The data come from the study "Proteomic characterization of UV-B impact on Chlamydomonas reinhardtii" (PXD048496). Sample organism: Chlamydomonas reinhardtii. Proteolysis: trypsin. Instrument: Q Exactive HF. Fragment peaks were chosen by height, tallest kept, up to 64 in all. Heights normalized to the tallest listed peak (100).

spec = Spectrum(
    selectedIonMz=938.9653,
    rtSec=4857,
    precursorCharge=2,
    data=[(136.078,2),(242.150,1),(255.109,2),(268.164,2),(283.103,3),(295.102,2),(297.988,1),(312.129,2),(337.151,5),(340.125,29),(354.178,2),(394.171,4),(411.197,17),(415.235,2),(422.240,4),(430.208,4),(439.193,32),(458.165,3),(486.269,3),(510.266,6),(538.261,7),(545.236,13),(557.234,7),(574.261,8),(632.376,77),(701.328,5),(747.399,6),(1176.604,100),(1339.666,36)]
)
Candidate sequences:
1) GD[-18.0106]AGGVVYPGGAFDPLGFAK, 35%
Explained peaks: y12 = 1176.604 | y6 = 632.376 | y13 = 1339.666 | b6 = 439.193 | b5 = 340.125 | a6 = 411.197 | int PGGAFD = 545.236 | b7 = 538.261 | y7 = 747.399 | a7 = 510.266 | b8 = 701.328 | y4 = 422.240 | int PGGAF = 430.208 | int PLGFA = 486.269 | b4 = 283.103 | int PLGF = 415.235 | a5 = 312.129 | a4 = 255.109 | int PLG = 268.164 | immonium Y = 136.078